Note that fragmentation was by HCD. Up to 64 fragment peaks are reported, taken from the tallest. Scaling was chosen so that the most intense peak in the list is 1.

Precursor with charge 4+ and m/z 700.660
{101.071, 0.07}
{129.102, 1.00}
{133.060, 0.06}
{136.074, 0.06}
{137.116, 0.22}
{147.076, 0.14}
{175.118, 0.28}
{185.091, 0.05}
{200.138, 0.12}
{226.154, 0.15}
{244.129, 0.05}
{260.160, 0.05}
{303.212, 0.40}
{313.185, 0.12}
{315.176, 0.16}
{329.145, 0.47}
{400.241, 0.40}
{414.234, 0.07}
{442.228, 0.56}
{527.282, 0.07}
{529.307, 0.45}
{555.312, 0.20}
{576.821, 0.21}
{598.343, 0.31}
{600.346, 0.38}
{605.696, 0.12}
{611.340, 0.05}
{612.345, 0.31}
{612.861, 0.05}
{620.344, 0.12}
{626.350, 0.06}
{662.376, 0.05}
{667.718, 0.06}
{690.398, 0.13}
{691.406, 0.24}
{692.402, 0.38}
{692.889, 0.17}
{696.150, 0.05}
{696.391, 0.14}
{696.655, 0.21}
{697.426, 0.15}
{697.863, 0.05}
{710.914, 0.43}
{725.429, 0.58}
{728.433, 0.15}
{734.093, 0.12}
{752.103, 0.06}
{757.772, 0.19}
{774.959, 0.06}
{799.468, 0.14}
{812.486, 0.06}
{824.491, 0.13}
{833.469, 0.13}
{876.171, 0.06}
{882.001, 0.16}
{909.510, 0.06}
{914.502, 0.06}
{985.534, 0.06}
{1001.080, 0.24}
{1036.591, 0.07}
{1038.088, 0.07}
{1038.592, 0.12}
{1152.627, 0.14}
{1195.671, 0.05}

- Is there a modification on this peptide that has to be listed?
  No, none to report.

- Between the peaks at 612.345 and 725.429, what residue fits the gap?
  The gap is 113.084, which matches leucine or isoleucine (L/I), residue mass 113.084.

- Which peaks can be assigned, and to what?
  175.118 (y1 +R); 303.212 (y2 +K); 529.307 (y4 +PE); 600.346 (y5 +A); 728.433 (y6 +K); 799.468 (y7 +A); 400.241 (y7 2+); 914.502 (y8 +D); 985.534 (y9 +A); 1195.671 (y11 +PI); 598.343 (y11 2+); 662.376 (y12 2+ +K); 710.914 (y13 2+ +P); 774.959 (y14 2+ +K); 824.491 (y15 2+ +V); 882.001 (y16 2+ +D); 1038.088 (y19 2+ +PSK); 692.402 (y19 3+); 315.176 (b3 +SAR); 612.345 (b6 +PSI); 725.429 (b7 +L); 909.510 (b9 +PS); 1152.627 (b11 +KD); 576.821 (b11 2+); 626.350 (b12 2+ +V); 690.398 (b13 2+ +K); 605.696 (b17 3+); 1001.080 (b19 2+ +AD); 667.718 (b19 3+); 1036.591 (b20 2+ +A); 691.406 (b20 3+); 734.093 (b21 3+ +K); 757.772 (b22 3+ +A); 696.150 (precursor-H2O 4+); 696.391 (precursor-NH3 4+); 185.091 (internal PS); 200.138 (internal AK); 226.154 (internal KP); 244.129 (internal KD); 313.185 (internal PSK); 527.282 (internal PSKDV); 1038.592 (y19 2+ 13C)

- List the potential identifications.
  #1 SARPSILPSKDVKPKPIADAKAPEKR (confidence 99%)

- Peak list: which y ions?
  y1, y2, y4, y5, y6, y7, y8, y9, y11, y12, y13, y14, y15, y16 and y19.

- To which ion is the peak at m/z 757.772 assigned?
  m/z 757.772, ion b22 3+, the first 22 residues (SARPSILPSKDVKPKPIADAKA), charge 3+.